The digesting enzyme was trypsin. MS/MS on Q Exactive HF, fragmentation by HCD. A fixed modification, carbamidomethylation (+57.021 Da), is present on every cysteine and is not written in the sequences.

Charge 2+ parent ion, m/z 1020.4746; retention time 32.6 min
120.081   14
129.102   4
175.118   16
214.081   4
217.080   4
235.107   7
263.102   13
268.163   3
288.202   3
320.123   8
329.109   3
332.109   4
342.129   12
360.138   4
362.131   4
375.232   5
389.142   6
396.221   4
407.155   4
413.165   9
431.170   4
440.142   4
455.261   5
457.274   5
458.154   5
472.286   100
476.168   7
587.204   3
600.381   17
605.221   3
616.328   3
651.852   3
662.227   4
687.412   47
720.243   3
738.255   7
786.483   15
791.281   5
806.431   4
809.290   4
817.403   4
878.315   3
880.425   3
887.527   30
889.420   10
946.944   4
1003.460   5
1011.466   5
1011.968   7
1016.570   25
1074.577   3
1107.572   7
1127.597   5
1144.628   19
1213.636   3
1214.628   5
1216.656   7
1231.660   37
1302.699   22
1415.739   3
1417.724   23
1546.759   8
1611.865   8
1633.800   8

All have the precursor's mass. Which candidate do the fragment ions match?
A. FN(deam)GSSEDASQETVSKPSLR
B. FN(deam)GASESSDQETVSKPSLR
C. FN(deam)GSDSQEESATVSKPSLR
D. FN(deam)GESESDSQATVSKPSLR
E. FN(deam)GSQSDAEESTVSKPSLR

Which one? A, FN(deam)GSSEDASQETVSKPSLR. Ion types: b and y; matched: 25 for A, 14 for B, 15 for C, 12 for D and 15 for E.

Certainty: secure, 99%
Assigned peaks: imm F at 120.081 | y1 at 175.118 | internal SE at 217.080 | a2 at 235.107 | b2 at 263.102 | y2 at 288.202 | b3 at 320.123 | internal SED at 332.109 | y3 at 375.232 | b4-H2O at 389.142 | b4 at 407.155 | y4-NH3 at 455.261 | y4 at 472.286 | y5 at 600.381 | b6-H2O at 605.221 | y11++ at 616.328 | y12++ at 651.852 | y6 at 687.412 | b7-H2O at 720.243 | b7 at 738.255 | y7 at 786.483 | b8-H2O at 791.281 | b8 at 809.290 | y15++ at 817.403 | b9-H2O at 878.315 | y17-H2O++ at 880.425 | y8 at 887.527 | y17++ at 889.420 | y18++ at 946.944 | p-H2O++ at 1011.466 | p-NH3++ at 1011.968 | y9 at 1016.570 | y10-NH3 at 1127.597 | y10 at 1144.628 | y11-NH3 at 1214.628 | y11 at 1231.660 | y12 at 1302.699 | y13 at 1417.724 | y14 at 1546.759 | y15 at 1633.800